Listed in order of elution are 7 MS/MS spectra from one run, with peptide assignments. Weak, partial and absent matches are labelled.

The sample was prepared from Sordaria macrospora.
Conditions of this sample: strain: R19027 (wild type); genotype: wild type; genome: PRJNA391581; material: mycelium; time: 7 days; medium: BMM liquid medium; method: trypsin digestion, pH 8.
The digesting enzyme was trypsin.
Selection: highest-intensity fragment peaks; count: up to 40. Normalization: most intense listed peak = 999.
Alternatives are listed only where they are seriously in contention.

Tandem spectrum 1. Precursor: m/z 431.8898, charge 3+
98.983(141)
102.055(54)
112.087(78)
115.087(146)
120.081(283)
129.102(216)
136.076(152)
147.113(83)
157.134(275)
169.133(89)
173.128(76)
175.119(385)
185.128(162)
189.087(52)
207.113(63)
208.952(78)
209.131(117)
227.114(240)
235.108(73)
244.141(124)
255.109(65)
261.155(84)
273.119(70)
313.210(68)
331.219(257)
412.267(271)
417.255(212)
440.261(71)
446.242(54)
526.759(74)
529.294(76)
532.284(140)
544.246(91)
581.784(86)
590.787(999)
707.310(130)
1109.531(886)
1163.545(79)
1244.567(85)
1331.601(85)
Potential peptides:
1) IAGTNLYDDRR, confident, 99%
Identified fragments: {"112.087": "immonium R-NH3", "136.076": "immonium Y", "157.134": "a2", "175.119": "y1", "185.128": "b2", "255.109": "int. GTN-H2O", "273.119": "int. GTN", "313.210": "y2-H2O", "331.219": "y2", "446.242": "y3", "526.759": "y8^2", "544.246": "y4-NH3", "581.784": "y10-H2O^2", "590.787": "y10^2", "707.310": "y5-NH3", "1109.531": "y9", "1163.545": "y10-NH3"}

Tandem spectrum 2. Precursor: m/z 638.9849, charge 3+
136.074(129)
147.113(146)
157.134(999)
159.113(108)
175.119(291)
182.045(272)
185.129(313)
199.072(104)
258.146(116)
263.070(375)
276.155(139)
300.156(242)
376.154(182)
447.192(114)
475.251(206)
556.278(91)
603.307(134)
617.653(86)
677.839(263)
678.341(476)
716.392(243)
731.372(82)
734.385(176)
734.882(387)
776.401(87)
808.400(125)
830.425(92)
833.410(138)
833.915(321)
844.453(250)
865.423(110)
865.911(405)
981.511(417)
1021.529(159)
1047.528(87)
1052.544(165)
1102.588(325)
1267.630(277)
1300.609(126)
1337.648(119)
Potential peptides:
1) ALDM(+15.99)LSSQAHQLQAQEK via the M+1 peak, confident, 99%
Identified fragments: {"147.113": "y1", "157.134": "a2", "185.129": "b2", "258.146": "y2-H2O", "263.070": "int. DM(+15.99)", "276.155": "y2", "300.156": "b3", "376.154": "int. LDM(+15.99)", "447.192": "b4", "475.251": "y4", "603.307": "y5", "677.839": "y12^2", "678.341": "y12^2 iso1", "716.392": "y6", "734.385": "y13^2", "734.882": "y13^2 iso1", "844.453": "y7", "981.511": "y8", "1052.544": "y9", "1267.630": "y11", "1337.648": "y12-NH3"}

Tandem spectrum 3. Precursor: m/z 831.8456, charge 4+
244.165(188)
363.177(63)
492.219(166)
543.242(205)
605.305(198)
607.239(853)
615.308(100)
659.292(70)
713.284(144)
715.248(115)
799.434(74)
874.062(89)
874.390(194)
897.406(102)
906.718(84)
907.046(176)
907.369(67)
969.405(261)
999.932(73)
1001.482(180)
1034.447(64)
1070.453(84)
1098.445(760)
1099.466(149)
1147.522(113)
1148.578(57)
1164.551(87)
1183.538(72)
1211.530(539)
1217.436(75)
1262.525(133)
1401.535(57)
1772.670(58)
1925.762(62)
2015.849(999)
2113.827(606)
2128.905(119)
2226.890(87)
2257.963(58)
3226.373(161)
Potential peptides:
1) KDTM(+15.99)DPGAHELPGSDNEDHYSDAISGSAS(+79.97)PK, possible, 55%
2) KDTM(+15.99)DPGAHELPGSDNEDHYSDAIS(+79.97)GSASPK, unlikely, 20%
3) KDTM(+15.99)DPGAHELPGSDNEDHYSDAISGS(+79.97)ASPK, unlikely, 10%
4) something unlisted, unlikely, 15%
Identified fragments (first sequence): {"244.165": "y2", "363.177": "int. PGAH", "492.219": "int. PGAHE", "543.242": "b5-CH4SO", "605.305": "int. PGAHEL", "607.239": "b5", "615.308": "y7-H3PO4", "713.284": "y7", "799.434": "y9-H3PO4", "897.406": "y9", "906.718": "y26^3", "907.046": "y26^3 iso1", "969.405": "b9", "1001.482": "y11-H3PO4", "1034.447": "b10-CH4SO", "1070.453": "a10", "1098.445": "b10", "1099.466": "y11", "1164.551": "y12-H3PO4", "1183.538": "a11", "1211.530": "b11", "1262.525": "y12", "1925.762": "b18", "2015.849": "y20-H3PO4", "2113.827": "y20", "2128.905": "y21-H3PO4", "2226.890": "y21", "2257.963": "y22-H3PO4"}

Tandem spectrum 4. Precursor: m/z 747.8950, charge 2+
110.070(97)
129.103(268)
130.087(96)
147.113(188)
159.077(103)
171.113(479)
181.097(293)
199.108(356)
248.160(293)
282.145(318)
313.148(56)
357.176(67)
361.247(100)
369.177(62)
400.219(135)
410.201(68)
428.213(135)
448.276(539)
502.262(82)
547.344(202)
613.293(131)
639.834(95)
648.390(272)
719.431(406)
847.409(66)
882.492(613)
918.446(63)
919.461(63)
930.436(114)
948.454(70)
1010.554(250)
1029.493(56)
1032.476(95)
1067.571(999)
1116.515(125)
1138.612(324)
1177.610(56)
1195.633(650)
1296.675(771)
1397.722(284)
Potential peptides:
1) PTTGAGQYATVSLTK, confident, 99%
Identified fragments: {"129.103": "y1-H2O", "130.087": "y1-NH3", "147.113": "y1", "159.077": "int. TG", "171.113": "a2", "181.097": "b2-H2O", "199.108": "b2", "248.160": "y2", "282.145": "b3-H2O", "357.176": "b4", "361.247": "y3", "400.219": "a5", "410.201": "b5-H2O", "428.213": "b5", "448.276": "y4", "547.344": "y5", "613.293": "b7", "639.834": "y13-H2O^2", "648.390": "y6", "719.431": "y7", "882.492": "y8", "930.436": "b10-H2O", "1010.554": "y9", "1029.493": "b11-H2O", "1067.571": "y10", "1138.612": "y11", "1177.610": "y12-H2O", "1195.633": "y12", "1296.675": "y13", "1397.722": "y14"}

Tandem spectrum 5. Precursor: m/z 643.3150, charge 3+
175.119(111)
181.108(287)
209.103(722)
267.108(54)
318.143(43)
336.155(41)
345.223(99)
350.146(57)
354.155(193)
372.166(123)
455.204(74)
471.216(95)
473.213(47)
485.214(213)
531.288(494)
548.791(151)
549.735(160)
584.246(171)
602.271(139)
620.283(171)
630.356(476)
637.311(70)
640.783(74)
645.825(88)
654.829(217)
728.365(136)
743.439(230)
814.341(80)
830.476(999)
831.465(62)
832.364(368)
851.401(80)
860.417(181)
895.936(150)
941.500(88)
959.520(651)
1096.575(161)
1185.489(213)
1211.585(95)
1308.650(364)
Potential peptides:
1) HAYTFPDHESLVGEVAR, confident, 99%
Identified fragments: {"175.119": "y1", "181.108": "a2", "209.103": "b2", "267.108": "int. HE", "318.143": "int. AYT-H2O", "336.155": "int. AYT", "345.223": "y3", "350.146": "int. PDH", "354.155": "b3-H2O", "372.166": "b3", "455.204": "b4-H2O", "473.213": "b4", "485.214": "b8^2", "531.288": "y5", "548.791": "y10^2", "549.735": "b9^2", "584.246": "b10-H2O^2", "602.271": "b5-H2O", "620.283": "b5", "630.356": "y6", "637.311": "precursor-H2O^3", "640.783": "b11-H2O^2", "645.825": "y12-H2O^2", "654.829": "y12^2", "728.365": "y13^2", "743.439": "y7", "814.341": "b7-H2O", "830.476": "y8", "832.364": "b7", "860.417": "y15^2", "895.936": "y16^2", "941.500": "y9-H2O", "959.520": "y9", "1096.575": "y10", "1185.489": "b10", "1308.650": "y12"}

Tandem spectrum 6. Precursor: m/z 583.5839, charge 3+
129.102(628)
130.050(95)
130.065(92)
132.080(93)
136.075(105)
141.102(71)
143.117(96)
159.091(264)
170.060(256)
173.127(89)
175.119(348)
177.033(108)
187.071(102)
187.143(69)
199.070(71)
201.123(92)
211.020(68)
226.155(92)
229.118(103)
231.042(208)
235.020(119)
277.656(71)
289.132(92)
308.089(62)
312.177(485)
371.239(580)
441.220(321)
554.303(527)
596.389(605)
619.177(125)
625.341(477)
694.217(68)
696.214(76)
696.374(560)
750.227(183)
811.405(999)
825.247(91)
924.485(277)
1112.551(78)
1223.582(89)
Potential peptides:
1) C(+305.07)VEGMIDAALEHR, probable, 85%
2) something unlisted, unlikely, 15%
Identified fragments: {"175.119": "y1", "187.071": "int. EG", "201.123": "int. VE-CO", "229.118": "int. VE", "277.656": "y4^2", "312.177": "y2", "441.220": "y3", "554.303": "y4", "625.341": "y5", "694.217": "b4", "696.374": "y6", "811.405": "y7", "924.485": "y8", "1112.551": "y10", "1223.582": "y11-H2O"}

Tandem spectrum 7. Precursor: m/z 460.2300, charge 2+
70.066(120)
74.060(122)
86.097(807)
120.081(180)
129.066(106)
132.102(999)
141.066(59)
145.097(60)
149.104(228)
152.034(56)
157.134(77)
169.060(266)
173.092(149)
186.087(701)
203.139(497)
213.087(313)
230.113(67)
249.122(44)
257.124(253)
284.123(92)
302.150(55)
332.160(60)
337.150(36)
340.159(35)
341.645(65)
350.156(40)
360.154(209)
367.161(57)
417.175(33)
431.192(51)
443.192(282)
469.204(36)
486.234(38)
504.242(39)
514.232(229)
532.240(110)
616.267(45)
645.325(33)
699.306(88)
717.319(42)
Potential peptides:
1) GQAPDFTAL, confident, 99%
Identified fragments: {"70.066": "immonium P", "74.060": "immonium T", "86.097": "immonium L/I", "120.081": "immonium F", "132.102": "y1", "145.097": "int. TA-CO", "169.060": "b2-NH3", "173.092": "int. TA", "186.087": "b2", "203.139": "y2", "213.087": "int. PD", "249.122": "int. FT", "257.124": "b3", "284.123": "int. APD", "337.150": "b4-NH3", "360.154": "int. PDF", "431.192": "int. APDF", "469.204": "b5", "532.240": "int. PDFTA", "616.267": "b6", "645.325": "y6-H2O", "699.306": "b7-H2O", "717.319": "b7"}